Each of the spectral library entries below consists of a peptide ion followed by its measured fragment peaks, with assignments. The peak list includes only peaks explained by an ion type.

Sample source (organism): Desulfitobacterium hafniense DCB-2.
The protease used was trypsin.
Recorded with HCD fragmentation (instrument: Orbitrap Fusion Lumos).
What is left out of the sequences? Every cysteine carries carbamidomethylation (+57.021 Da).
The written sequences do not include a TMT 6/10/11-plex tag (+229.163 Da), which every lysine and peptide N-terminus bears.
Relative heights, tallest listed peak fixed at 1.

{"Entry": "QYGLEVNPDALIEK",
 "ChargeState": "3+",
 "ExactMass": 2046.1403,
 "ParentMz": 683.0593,
 "mzs": [102.056,136.077,185.093,212.105,213.089,214.120,230.172,243.136,284.126,327.132,330.236,358.232,376.279,397.211,398.170,487.312,493.301,505.322,521.296,578.318,618.407,663.408,691.403,731.492,792.451,802.529,820.446,891.520,901.505,917.557,919.515,1005.563,1014.610,1015.545,1016.535,1033.558,1245.639,1316.677],
 "intensities": [0.037,0.020,0.059,0.054,0.401,0.058,0.299,0.020,0.332,0.051,0.051,0.193,0.357,0.059,0.029,0.079,0.031,0.785,0.114,0.361,0.567,0.134,0.420,0.176,0.144,0.148,1.000,0.048,0.026,0.069,0.364,0.056,0.122,0.025,0.069,0.506,0.044,0.025],
 "label": ["imm E","imm Y","PD-CO internal","NP internal","PD internal","VN internal","whole tag","LE internal","PDA internal","NPD internal","a1","b1","y1","PDAL internal","NPDA internal","y2-H2O","a2","y2","b2","b3","y3","a4","b4","y4","a5","y5","b5","a6","b6-H2O","y6","b6","a7","y7","b7-H2O","b7-NH3","b7","b9","b10"]}
How sure: 99%

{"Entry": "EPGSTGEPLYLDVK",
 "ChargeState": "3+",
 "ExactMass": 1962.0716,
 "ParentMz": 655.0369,
 "mzs": [102.056,136.077,159.078,183.151,187.074,211.147,227.105,229.121,230.173,242.116,249.163,277.158,284.128,288.122,328.189,331.222,359.218,374.212,376.281,392.186,456.272,475.351,513.294,529.232,572.332,572.369,582.317,590.379,600.327,602.326,673.381,683.365,701.376,703.464,740.386,758.398,859.447,866.530,869.432,887.442,979.615,984.496,1069.586,1076.669,1097.581],
 "intensities": [0.069,0.671,0.032,0.571,0.138,0.406,0.059,0.029,0.369,0.023,0.210,0.070,0.050,0.050,0.024,0.141,0.646,0.147,0.838,0.078,0.033,1.000,0.149,0.125,0.044,0.029,0.083,0.925,0.178,0.040,0.045,0.065,0.184,0.504,0.047,0.277,0.235,0.275,0.099,0.920,0.045,0.062,0.081,0.043,0.170],
 "label": ["imm E","imm Y","TG internal","PL-CO internal","GE internal","PL internal","EP internal","LD internal","whole tag","PGS internal","LY-CO internal","LY internal","GEP internal","TGE internal","LDV internal","a1","b1","PLY internal","y1","YLD internal","b2","y2","b3","PGSTGE internal","a4","y3-H2O","b4-H2O","y3","b4","PLYLD internal","a5","b5-H2O","b5","y4","b6-H2O","b6","a7","y5","b7-H2O","b7","y6","b8","a9","y7","b9"]}
How sure: 99%

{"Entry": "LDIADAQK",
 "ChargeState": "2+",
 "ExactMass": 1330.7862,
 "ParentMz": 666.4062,
 "mzs": [230.172,315.262,343.257,376.279,458.285,504.339,543.375,571.369,575.376,614.412,642.407,690.403,744.414,757.434,761.441,828.472,857.498,874.526,956.531,989.552],
 "intensities": [1.000,0.135,0.137,0.270,0.564,0.091,0.039,0.144,0.303,0.048,0.102,0.108,0.093,0.395,0.162,0.092,0.039,0.140,0.073,0.143],
 "label": ["whole tag","a1","b1","y1","b2","y2","a3","b3","y3","a4","b4","y4","y5-NH3","b5","y5","b6","y6-NH3","y6","b7","y7"]}
How sure: 99%

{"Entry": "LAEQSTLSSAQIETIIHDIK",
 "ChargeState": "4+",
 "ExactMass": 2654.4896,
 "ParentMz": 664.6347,
 "mzs": [101.072,110.072,187.145,197.130,200.104,215.141,230.172,287.137,326.174,343.257,344.184,371.230,374.170,376.279,414.295,489.364,515.344,543.339,599.360,604.392,643.403,655.903,671.398,740.420,741.452,758.431,831.485,841.469,854.537,859.479,967.622,1068.669,1197.713],
 "intensities": [0.154,0.130,0.143,0.098,0.167,0.097,0.462,0.104,0.141,0.280,0.114,0.274,0.113,1.000,0.459,0.606,0.123,0.915,0.102,0.675,0.138,0.130,0.552,0.364,0.949,0.324,0.123,0.561,0.626,0.469,0.188,0.243,0.265],
 "label": ["imm Q","imm H","TL-CO internal","TL-H2O internal","AQ internal","TL internal","whole tag","SAQ internal","IET-H2O internal","b1","IET internal","y4(2+)","SSAQ internal","y1","b2","y2","a3","b3","y8(2+)","y3","a4","y9(2+)","b4","b5-H2O","y4","b5","a6","b6-H2O","y5","b6","y6","y7","y8"]}
How sure: 99%